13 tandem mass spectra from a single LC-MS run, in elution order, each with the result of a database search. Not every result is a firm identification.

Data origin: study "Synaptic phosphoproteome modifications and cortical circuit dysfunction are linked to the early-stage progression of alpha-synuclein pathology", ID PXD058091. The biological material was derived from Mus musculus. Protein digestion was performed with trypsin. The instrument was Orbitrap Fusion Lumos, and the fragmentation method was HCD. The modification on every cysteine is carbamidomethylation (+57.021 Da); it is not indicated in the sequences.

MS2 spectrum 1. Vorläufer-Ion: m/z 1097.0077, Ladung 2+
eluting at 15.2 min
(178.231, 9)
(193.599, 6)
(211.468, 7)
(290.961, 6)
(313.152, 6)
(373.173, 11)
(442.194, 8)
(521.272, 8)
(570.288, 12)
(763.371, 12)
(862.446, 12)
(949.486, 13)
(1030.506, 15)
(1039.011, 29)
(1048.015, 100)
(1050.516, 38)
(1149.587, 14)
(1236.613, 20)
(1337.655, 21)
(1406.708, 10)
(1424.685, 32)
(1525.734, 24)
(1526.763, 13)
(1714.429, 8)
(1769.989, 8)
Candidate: KEDS[+79.9663]KTSTSVTSVNQASTSR
Assignment confidence: confident
Not ruled out: none
Molecular formula: C83H146N27O40P
Theoretical neutral mass: 2191.9958 Da
Explained intensity: 76%
Backbone bonds with an ion: 11 of 19
Annotation:
* 373.17 = b3
* 442.19 = b4-H3PO4
* 521.27 = y5
* 570.29 = b5-H3PO4
* 763.37 = y7
* 862.45 = y8
* 949.49 = y9
* 1048.02 = precursor-H3PO4^2
* 1050.52 = y10
* 1149.59 = y11
* 1236.61 = y12
* 1337.66 = y13
* 1406.71 = y14-H2O
* 1424.69 = y14
* 1525.73 = y15

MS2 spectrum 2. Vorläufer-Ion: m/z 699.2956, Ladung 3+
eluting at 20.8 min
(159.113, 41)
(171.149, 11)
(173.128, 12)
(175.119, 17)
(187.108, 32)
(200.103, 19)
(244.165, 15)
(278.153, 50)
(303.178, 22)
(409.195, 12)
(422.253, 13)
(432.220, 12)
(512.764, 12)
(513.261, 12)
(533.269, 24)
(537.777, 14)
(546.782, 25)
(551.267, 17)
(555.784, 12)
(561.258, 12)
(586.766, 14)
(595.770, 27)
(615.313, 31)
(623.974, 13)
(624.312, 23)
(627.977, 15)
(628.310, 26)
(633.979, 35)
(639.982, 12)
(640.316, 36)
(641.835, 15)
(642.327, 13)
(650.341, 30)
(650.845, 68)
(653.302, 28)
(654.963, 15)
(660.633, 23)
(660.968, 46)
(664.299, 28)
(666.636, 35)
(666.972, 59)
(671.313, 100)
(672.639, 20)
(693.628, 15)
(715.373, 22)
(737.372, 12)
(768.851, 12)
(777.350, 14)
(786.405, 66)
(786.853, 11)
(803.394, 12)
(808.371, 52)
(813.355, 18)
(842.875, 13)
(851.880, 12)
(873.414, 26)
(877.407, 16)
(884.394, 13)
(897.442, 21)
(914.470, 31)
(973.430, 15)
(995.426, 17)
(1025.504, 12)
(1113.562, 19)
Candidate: ENRTST[+79.9663]PVRS[+79.9663]PGGSTMMK
Assignment confidence: tentative
Not ruled out: ENRTS[+79.9663]TPVRS[+79.9663]PGGSTMMK [doubtful]; ENRT[+79.9663]STPVRS[+79.9663]PGGSTMMK [doubtful]
The site of the modification is ambiguous.
Annotation, taking the likeliest candidate:
* 278.15 = y2
* 409.20 = y3
* 561.26 = b9^2
* 595.77 = b10-H3PO4^2
* 615.31 = y12-H3PO4^2
* 664.30 = y12^2
* 666.64 = precursor-H3PO4^3
* 666.97 = precursor-H3PO4^3 13C
* 671.31 = b6-H3PO4
* 808.37 = y8

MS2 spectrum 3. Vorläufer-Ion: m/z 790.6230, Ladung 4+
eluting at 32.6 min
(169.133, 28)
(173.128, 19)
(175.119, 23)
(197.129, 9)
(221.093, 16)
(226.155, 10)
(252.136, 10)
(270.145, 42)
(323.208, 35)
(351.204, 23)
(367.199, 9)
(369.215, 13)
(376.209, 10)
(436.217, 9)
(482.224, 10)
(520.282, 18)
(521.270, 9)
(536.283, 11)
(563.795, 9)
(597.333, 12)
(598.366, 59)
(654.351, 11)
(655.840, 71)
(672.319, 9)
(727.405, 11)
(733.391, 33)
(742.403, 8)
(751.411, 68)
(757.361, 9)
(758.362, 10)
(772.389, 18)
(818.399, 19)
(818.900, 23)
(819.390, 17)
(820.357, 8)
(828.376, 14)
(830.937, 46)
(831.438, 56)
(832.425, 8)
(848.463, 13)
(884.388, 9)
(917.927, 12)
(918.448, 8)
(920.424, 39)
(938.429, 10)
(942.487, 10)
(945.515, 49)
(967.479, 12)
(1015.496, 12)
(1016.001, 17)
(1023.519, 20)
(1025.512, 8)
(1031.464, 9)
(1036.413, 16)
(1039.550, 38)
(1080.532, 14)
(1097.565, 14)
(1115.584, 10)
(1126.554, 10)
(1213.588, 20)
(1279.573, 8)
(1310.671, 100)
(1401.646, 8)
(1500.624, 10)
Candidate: YGGSVGSRSS[+79.9663]PPATDPGPVPSSPSQEPPTKR
Assignment confidence: tentative
Not ruled out: YGGS[+79.9663]VGSRSSPPATDPGPVPSSPSQEPPTKR [doubtful]; YGGSVGSRSSPPAT[+79.9663]DPGPVPSSPSQEPPTKR [doubtful]; YGGSVGSRS[+79.9663]SPPATDPGPVPSSPSQEPPTKR [doubtful]
The site of the modification is ambiguous.
Annotation, taking the likeliest candidate:
* 175.12 = y1
* 221.09 = b2
* 252.14 = int(PGP)
* 270.15 = int(PAT)
* 351.20 = int(PGPV)
* 367.20 = int(PPAT)
* 482.22 = int(PPATD)
* 520.28 = y9^2
* 563.80 = y10^2
* 598.37 = y5
* 655.84 = y12^2
* 727.41 = y6
* 830.94 = y16^2
* 831.44 = y16^2 13C
* 920.42 = b10-H3PO4
* 942.49 = y8
* 1039.55 = y9
* 1310.67 = y12
* 1401.65 = b15-H3PO4

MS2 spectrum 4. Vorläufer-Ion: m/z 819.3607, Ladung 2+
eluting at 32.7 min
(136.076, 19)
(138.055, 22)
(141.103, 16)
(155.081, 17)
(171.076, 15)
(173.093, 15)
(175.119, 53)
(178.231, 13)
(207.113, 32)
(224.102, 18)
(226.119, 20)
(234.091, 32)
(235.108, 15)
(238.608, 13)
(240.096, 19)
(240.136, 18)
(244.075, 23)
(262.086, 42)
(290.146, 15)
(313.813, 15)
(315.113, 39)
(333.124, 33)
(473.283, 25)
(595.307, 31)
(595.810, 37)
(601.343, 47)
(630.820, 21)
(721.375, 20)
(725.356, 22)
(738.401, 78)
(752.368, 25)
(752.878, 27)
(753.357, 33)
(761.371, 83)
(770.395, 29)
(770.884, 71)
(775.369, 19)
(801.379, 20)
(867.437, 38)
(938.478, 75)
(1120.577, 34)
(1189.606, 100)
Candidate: CTASS[+79.9663]LAEHQANLR
Assignment confidence: leaning
Not ruled out: CTAS[+79.9663]SLAEHQANLR [doubtful]
The site of the modification is ambiguous.
Annotation, taking the likeliest candidate:
* 155.08 = int(TA-H2O)
* 173.09 = int(TA)
* 175.12 = y1
* 234.09 = a2
* 244.08 = b2-H2O
* 262.09 = b2
* 315.11 = b3-H2O
* 333.12 = b3
* 473.28 = y4
* 601.34 = y5
* 721.38 = y6-NH3
* 738.40 = y6
* 867.44 = y7
* 938.48 = y8
* 1120.58 = y10-H3PO4

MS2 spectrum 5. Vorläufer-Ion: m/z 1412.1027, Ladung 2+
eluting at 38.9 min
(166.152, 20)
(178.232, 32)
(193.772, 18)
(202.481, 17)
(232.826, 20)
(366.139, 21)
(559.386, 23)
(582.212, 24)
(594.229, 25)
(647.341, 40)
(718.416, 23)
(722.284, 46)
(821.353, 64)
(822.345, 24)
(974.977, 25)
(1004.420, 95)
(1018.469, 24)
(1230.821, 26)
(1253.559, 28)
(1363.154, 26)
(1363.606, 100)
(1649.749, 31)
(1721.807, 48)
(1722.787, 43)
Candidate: GMHMHQVGGS[+79.9663]PPASSTSSCSLTNDVAK
Assignment confidence: tentative
Not ruled out: none
Annotation:
* 594.23 = b5
* 647.34 = y6
* 722.28 = b6
* 821.35 = b7
* 1004.42 = b10-H3PO4
* 1721.81 = y17

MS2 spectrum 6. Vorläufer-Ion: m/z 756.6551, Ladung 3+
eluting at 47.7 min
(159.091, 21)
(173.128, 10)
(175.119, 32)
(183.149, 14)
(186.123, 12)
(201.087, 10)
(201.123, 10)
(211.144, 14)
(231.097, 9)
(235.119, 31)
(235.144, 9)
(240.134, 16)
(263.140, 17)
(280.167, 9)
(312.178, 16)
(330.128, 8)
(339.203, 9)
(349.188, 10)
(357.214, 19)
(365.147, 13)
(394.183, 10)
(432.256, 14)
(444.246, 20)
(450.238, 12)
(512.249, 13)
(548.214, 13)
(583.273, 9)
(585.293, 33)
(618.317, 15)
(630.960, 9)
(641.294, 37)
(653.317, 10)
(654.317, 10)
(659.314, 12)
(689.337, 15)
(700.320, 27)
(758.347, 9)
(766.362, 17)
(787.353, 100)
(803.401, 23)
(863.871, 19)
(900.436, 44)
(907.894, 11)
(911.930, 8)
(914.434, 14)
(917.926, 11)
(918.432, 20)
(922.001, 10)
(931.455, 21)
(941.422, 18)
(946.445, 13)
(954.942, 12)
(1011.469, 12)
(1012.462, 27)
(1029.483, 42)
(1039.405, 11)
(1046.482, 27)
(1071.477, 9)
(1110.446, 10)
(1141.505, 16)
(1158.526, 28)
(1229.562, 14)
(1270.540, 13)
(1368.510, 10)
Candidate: KEVSPDS[+79.9663]SEAEELSDCLHR
Assignment confidence: tentative
Not ruled out: KEVSPDSS[+79.9663]EAEELSDCLHR [doubtful]
The site of the modification is ambiguous.
Annotation, taking the likeliest candidate:
* 173.13 = int(LS-CO)
* 175.12 = y1
* 201.09 = int(EA)
* 201.12 = int(LS)
* 240.13 = b2-H2O
* 312.18 = y2
* 330.13 = int(EAE)
* 339.20 = b3-H2O
* 357.21 = b3
* 394.18 = y6^2
* 444.25 = b4
* 585.29 = y4
* 700.32 = y5
* 787.35 = y6
* 863.87 = y15-H3PO4^2
* 900.44 = y7
* 941.42 = b9-H3PO4
* 1011.47 = y8-H2O
* 1012.46 = b10-H3PO4
* 1029.48 = y8
* 1039.41 = b9
* 1110.45 = b10
* 1141.51 = b11-H3PO4
* 1158.53 = y9
* 1229.56 = y10
* 1270.54 = b12-H3PO4
* 1368.51 = b12

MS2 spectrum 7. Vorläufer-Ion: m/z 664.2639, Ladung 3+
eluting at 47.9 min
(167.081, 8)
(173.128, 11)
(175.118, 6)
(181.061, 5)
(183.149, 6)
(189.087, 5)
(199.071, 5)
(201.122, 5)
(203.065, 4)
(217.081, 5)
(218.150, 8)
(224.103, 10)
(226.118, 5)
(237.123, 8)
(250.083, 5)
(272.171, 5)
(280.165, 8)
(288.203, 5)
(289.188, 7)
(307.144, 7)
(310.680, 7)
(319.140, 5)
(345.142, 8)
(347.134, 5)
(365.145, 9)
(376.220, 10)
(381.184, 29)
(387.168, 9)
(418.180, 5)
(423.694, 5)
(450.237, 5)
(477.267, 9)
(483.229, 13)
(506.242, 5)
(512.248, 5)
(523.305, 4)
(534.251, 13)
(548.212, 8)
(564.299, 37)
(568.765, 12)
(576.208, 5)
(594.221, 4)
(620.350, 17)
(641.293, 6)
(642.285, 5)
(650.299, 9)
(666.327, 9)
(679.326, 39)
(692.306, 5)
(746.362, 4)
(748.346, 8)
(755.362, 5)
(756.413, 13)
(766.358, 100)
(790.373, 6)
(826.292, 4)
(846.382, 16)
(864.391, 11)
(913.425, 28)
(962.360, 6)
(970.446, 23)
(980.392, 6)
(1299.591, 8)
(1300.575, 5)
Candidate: ESS[+79.9663]PLYS[+79.9663]PGFSDSTSAAK
Assignment confidence: fairly confident
Not ruled out: ES[+79.9663]SPLYS[+79.9663]PGFSDSTSAAK [doubtful]
The site of the modification is ambiguous.
Molecular formula: C79H121N19O37P2
Theoretical neutral mass: 1989.7646 Da
Explained intensity: 53%
Backbone bonds with an ion: 12 of 17
Annotation, taking the likeliest candidate:
* 189.09 = a2
* 199.07 = b2-H2O
* 201.12 = y2-NH3
* 203.07 = int(SD)
* 217.08 = b2
* 218.15 = y2
* 289.19 = y3
* 376.22 = y4
* 477.27 = y5
* 534.25 = y11^2
* 564.30 = y6
* 568.77 = y12-H3PO4^2
* 576.21 = b5-H2O
* 594.22 = b5
* 650.30 = y13-H3PO4^2
* 679.33 = y7
* 748.35 = y8-H2O
* 755.36 = y15-H3PO4^2
* 766.36 = y8
* 826.29 = b7-H3PO4
* 913.43 = y9
* 970.45 = y10
* 1299.59 = y13-H3PO4

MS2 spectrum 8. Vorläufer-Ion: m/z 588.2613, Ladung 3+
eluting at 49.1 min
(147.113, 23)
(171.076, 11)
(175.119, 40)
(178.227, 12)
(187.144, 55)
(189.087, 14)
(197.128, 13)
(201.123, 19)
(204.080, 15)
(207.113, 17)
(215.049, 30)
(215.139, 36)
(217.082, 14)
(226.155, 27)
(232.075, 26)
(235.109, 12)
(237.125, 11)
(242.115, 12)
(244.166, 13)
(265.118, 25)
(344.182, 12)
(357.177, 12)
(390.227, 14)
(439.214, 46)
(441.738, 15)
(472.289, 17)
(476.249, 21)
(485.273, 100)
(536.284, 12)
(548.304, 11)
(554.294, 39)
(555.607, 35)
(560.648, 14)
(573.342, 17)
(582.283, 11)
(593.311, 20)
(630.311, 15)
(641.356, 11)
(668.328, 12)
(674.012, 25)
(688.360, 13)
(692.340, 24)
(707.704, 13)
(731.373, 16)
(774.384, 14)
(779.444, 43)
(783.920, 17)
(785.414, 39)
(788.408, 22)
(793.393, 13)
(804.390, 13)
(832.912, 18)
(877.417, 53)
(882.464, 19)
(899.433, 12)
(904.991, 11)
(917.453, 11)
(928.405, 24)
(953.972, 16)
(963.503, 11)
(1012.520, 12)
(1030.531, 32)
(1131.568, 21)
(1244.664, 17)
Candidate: FSTYSQS[+79.9663]PPDTPSLR
Assignment confidence: fairly confident
Not ruled out: none
Molecular formula: C74H112N19O29P
Theoretical neutral mass: 1761.7611 Da
Explained intensity: 18%
Backbone bonds with an ion: 7 of 14
Annotation:
* 175.12 = y1
* 207.11 = a2
* 235.11 = b2
* 441.74 = y8^2
* 472.29 = y4
* 476.25 = y9-H3PO4^2
* 555.61 = precursor-H3PO4^3
* 573.34 = y5
* 688.36 = y6
* 785.41 = y7
* 882.46 = y8

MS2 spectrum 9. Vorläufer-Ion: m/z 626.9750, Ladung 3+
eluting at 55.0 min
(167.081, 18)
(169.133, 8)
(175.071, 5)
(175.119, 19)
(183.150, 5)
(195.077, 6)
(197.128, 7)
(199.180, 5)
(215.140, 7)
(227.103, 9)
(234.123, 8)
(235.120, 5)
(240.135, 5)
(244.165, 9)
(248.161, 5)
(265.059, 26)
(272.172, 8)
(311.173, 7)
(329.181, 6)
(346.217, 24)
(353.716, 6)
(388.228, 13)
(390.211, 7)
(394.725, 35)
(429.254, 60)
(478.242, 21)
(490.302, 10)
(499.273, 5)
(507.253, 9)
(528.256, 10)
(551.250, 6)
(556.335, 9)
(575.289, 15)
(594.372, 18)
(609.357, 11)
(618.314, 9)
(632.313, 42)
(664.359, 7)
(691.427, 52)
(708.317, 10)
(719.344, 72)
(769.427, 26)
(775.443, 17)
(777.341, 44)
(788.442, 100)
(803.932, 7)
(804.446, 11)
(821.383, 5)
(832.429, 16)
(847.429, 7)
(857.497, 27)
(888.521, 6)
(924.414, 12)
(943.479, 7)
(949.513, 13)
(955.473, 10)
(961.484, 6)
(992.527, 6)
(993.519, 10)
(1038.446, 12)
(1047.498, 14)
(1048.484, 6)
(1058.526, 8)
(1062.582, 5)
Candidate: SSS[+79.9663]PIRLPEISGGQTNR
Assignment confidence: fairly confident
Not ruled out: none
Molecular formula: C74H128N25O30P
Theoretical neutral mass: 1877.8997 Da
Explained intensity: 26%
Backbone bonds with an ion: 11 of 16
Annotation:
* 175.07 = b2
* 175.12 = y1
* 390.21 = y3
* 575.29 = y5
* 632.31 = y6
* 664.36 = y12^2
* 708.32 = b6
* 719.34 = y7
* 769.43 = y14^2
* 803.93 = y15-H3PO4^2
* 832.43 = y8
* 949.51 = b9-H3PO4
* 1047.50 = b9
* 1058.53 = y10

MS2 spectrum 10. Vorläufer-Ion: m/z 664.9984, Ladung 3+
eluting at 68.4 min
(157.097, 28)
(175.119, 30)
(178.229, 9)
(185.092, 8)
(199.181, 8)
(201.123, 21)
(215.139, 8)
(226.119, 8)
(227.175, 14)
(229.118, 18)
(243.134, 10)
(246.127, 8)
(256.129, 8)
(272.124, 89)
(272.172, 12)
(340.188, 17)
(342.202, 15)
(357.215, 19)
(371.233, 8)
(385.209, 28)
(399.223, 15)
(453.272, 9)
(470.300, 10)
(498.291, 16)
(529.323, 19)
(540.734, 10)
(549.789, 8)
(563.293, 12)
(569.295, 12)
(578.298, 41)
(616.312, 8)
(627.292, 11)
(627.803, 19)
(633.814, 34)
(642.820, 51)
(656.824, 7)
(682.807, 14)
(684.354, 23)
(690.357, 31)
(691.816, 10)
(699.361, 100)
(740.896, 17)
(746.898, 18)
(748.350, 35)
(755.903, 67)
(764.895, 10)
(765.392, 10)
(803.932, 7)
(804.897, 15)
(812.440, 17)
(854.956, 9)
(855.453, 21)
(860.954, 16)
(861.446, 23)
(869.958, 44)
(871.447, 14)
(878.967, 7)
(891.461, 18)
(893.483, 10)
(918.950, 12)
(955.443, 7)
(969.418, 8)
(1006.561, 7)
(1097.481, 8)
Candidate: GVDLLLEGVQGESS[+79.9663]PTRR
Assignment confidence: leaning
Not ruled out: GVDLLLEGVQGES[+79.9663]SPTRR [doubtful]
The site of the modification is ambiguous.
Annotation, taking the likeliest candidate:
* 157.10 = b2
* 175.12 = y1
* 199.18 = int(LL-CO)
* 201.12 = int(DL-CO)
* 215.14 = int(LE-CO)
* 227.18 = int(LL)
* 229.12 = int(DL)
* 243.13 = int(LE)
* 272.12 = b3
* 342.20 = int(DLL)
* 357.22 = a4
* 385.21 = b4
* 399.22 = int(LEGV)
* 470.30 = a5
* 498.29 = b5
* 529.32 = y4
* 540.73 = y9-NH3^2
* 549.79 = y10-H3PO4^2
* 578.30 = y11-H3PO4^2
* 627.29 = y11^2
* 642.82 = y12-H3PO4^2
* 682.81 = y12-H2O^2
* 691.82 = y12^2
* 699.36 = y13-H3PO4^2
* 748.35 = y13^2
* 755.90 = y14-H3PO4^2
* 804.90 = y14^2
* 812.44 = y15-H3PO4^2
* 860.95 = b17-H3PO4^2
* 861.45 = y15^2
* 869.96 = y16-H3PO4^2
* 871.45 = y8-H3PO4
* 918.95 = y16^2
* 969.42 = y8
* 1006.56 = b10-H2O
* 1097.48 = y9

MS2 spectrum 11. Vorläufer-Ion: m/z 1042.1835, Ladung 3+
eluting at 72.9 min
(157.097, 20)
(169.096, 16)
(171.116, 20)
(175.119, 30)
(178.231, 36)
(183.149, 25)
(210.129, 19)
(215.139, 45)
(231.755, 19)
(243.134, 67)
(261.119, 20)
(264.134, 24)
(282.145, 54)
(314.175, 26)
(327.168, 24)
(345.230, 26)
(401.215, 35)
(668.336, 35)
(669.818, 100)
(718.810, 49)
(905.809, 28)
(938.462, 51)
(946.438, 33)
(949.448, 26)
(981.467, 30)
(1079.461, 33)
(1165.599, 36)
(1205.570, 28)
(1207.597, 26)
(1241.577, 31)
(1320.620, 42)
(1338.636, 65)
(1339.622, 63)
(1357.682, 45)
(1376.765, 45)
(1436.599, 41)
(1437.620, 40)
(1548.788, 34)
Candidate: LEAPPSPSLGSGLGSKPLPPYPTEPSS[+79.9663]PER
Assignment confidence: tentative
Not ruled out: LEAPPSPSLGSGLGSKPLPPYPTEPS[+79.9663]SPER [doubtful]; LEAPPSPSLGSGLGSKPLPPYPT[+79.9663]EPSSPER [doubtful]
The site of the modification is ambiguous.
Annotation, taking the likeliest candidate:
* 169.10 = int(AP)
* 175.12 = y1
* 215.14 = a2
* 243.13 = b2
* 264.13 = int(PPS-H2O)
* 282.15 = int(PPS)
* 314.18 = b3
* 401.22 = y3
* 669.82 = y12-H3PO4^2
* 718.81 = y12^2
* 981.47 = y9-H3PO4
* 1079.46 = y9
* 1241.58 = y11-H3PO4
* 1338.64 = y12-H3PO4
* 1357.68 = y26^2
* 1436.60 = y12
* 1548.79 = y14-H3PO4

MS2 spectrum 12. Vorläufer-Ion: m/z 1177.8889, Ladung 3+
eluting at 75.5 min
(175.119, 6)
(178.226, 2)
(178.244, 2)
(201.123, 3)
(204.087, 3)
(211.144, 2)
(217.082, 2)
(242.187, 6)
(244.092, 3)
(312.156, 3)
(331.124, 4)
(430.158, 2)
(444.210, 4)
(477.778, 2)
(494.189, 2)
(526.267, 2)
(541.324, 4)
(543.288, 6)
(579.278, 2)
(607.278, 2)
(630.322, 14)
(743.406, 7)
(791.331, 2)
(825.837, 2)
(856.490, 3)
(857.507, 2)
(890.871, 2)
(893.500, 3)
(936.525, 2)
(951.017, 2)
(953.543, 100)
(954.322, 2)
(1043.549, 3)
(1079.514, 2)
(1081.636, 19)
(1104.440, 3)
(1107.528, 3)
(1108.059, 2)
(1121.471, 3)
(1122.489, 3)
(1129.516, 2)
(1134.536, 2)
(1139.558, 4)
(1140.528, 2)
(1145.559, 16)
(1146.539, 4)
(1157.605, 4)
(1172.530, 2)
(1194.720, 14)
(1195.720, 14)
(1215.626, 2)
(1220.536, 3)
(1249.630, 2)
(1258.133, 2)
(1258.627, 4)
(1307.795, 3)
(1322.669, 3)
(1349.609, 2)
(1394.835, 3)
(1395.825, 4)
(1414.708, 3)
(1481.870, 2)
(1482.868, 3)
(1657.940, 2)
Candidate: ISENYS[+79.9663]DKSDVENADESSSSILKPLISPAAER
Assignment confidence: fairly confident
Not ruled out: ISENYSDKS[+79.9663]DVENADESSSSILKPLISPAAER [doubtful]
The site of the modification is ambiguous.
Molecular formula: C145H236N39O61P
Theoretical neutral mass: 3530.6301 Da
Explained intensity: 74%
Backbone bonds with an ion: 15 of 31
Annotation, taking the likeliest candidate:
* 175.12 = y1
* 201.12 = b2
* 211.14 = int(PL)
* 217.08 = int(SE)
* 242.19 = int(LK)
* 244.09 = int(EN)
* 312.16 = b3-H2O
* 331.12 = int(SEN)
* 430.16 = int(ENAD)
* 444.21 = b4
* 494.19 = int(SENY)
* 526.27 = y5-NH3
* 541.32 = y10^2
* 543.29 = y5
* 579.28 = a5
* 607.28 = b5
* 630.32 = y6
* 743.41 = y7
* 791.33 = b7-H3PO4
* 856.49 = y8
* 936.53 = y9-NH3
* 953.54 = y9
* 1081.64 = y10
* 1121.47 = b10-H3PO4
* 1194.72 = y11
* 1195.72 = y11 13C
* 1220.54 = b11-H3PO4
* 1249.63 = y24-NH3^2
* 1258.13 = y24^2
* 1258.63 = y24^2 13C
* 1307.80 = y12
* 1394.84 = y13
* 1481.87 = y14
* 1482.87 = y14 13C

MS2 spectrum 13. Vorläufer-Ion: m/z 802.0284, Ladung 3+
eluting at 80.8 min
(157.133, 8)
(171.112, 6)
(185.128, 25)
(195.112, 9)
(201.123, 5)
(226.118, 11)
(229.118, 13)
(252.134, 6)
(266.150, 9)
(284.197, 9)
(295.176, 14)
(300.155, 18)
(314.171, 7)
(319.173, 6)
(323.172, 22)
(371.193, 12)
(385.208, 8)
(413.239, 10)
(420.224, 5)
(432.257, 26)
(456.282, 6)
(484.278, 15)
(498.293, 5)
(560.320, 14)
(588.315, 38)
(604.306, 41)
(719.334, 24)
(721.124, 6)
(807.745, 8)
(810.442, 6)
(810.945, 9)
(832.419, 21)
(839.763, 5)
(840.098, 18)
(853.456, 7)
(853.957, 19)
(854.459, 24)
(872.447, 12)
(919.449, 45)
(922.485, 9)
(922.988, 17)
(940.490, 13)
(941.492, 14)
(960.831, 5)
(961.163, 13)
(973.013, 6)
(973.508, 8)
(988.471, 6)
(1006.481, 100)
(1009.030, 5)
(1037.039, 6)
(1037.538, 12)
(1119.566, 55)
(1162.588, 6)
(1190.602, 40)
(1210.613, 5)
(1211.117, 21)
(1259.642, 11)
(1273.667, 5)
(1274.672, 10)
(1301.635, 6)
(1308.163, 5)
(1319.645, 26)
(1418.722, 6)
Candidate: DVLGSEREQHLGCGT[+79.9663]PGLEGGR
Assignment confidence: tentative
Not ruled out: DVLGS[+79.9663]EREQHLGCGTPGLEGGR [doubtful]
The site of the modification is ambiguous.
Annotation, taking the likeliest candidate:
* 266.15 = y5^2
* 385.21 = b4
* 588.32 = y6
Probable second peptide in the scan: LAVEALSSLDGDLSGR (2+), giving b2 185.13, b3 284.20, y3 319.17, b4 413.24, y4 432.26, b5 484.28, y6 604.31, y7 719.33, y8 832.42, y9 919.45, y10 1006.48, y11 1119.57, y12 1190.60, y13 1319.65